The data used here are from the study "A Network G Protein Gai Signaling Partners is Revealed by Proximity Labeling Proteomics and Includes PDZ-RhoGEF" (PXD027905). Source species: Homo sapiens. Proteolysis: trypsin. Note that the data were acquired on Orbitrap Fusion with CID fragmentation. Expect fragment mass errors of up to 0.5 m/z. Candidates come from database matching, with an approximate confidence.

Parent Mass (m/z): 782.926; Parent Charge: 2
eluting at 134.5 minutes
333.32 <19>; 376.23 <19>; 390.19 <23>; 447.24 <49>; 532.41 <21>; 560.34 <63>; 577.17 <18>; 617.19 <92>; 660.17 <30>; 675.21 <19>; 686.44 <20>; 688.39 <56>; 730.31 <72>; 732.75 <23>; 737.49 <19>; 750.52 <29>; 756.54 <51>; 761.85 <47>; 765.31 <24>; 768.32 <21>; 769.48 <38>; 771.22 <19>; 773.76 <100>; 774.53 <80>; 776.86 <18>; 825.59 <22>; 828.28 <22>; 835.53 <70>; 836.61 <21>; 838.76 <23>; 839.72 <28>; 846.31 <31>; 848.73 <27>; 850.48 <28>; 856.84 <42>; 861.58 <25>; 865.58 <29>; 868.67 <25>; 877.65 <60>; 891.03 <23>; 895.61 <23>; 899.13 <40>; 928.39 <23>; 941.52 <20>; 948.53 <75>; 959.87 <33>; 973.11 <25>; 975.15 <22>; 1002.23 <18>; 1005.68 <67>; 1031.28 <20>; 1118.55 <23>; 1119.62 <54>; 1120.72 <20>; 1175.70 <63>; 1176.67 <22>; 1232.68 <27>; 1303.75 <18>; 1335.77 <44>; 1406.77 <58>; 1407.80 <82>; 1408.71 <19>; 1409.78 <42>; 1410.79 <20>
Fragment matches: y3 = 333.32, b1 = 390.19, b2 = 447.24, a3 = 532.41, y5 or b3 = 560.34, y6 = 617.19, b4 = 688.39, y7 = 730.31, precursor-H2O++ = 773.76, b5 = 835.53, b5 13C = 836.61, y8 = 877.65, b6 = 948.53, y9 = 1005.68, y10 = 1118.55, b8 = 1119.62, b8 13C = 1120.72, y11 = 1175.70, y11 13C = 1176.67, b9 = 1232.68, b10 = 1303.75
Candidate: (tmt)-C(cam)GLQFLGNIASR (99%)
Formula: C65[13C]4H114N19[15N]O19S; Monoisotopic mass: 1563.8394 Da; Share of listed intensity explained: 44%; Bonds covered: 9 of 11; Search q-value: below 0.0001; Organism: Homo sapiens; Measured neutral mass: 1563.837 Da; Residues whose order the peaks leave open: G7-N8, S11-R12